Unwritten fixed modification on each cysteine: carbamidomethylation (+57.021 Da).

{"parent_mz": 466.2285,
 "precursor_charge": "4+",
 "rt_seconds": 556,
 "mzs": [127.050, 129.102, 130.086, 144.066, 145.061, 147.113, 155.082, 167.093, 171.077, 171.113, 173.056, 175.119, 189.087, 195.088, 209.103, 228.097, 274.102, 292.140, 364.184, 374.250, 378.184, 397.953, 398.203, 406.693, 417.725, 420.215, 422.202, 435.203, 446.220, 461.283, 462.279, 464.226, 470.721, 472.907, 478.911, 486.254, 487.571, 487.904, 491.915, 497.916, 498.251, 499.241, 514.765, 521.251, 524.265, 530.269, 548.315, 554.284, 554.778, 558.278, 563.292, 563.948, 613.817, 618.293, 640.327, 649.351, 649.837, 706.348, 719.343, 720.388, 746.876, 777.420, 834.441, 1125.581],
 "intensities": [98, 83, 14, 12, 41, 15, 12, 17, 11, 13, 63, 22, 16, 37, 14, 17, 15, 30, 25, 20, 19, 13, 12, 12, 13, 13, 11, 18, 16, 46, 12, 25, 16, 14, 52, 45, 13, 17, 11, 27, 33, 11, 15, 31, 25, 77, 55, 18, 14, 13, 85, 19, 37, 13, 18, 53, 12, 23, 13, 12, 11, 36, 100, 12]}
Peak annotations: {"y1 +K": 147.113, "y3 +AR": 374.250, "y4 +S": 461.283, "y5 +S": 548.315, "y8 +GAT": 777.420, "y9 +G": 834.441, "y9^2": 417.725, "y10^2 +H": 486.254, "y11^2 +G": 514.765, "y12 +P": 1125.581, "y12^2": 563.292, "y13^2 +T": 613.817, "y15^3 +HA": 478.911, "y16^3 +G": 497.916, "y17^3 +P": 530.269, "y17^4": 397.953, "y18^3 +T": 563.948, "b2 +GD": 173.056, "b3 +T": 274.102, "y1-18": 129.102, "y1-17": 130.086, "y12-18^2": 554.284, "y12-17^2": 554.778, "y14-18^2": 640.327, "a2": 145.061, "PG internal": 155.082, "GH-28 internal": 167.093, "TS-18 internal": 171.077, "TS internal": 189.087, "GH internal": 195.088, "HA internal": 209.103, "PGH internal": 292.140, "PGHAT internal": 464.226, "y17^4 isotope": 398.203, "y16^3 isotope": 498.251}
Match: GDTPGHATPGHGGATSSARK (prob. 99%)
Mods: none
Molecular formula: C75H120N28O28
Calculated mass: 1860.8827 Da
Precursor error: +1.2 ppm
Bonds covered: 14 of 19
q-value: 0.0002
Measured neutral mass: 1860.885 Da

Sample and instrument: The sample was taken from Homo sapiens. The protease here was trypsin. Fragmentation by HCD; spectra measured on Orbitrap Exploris 480.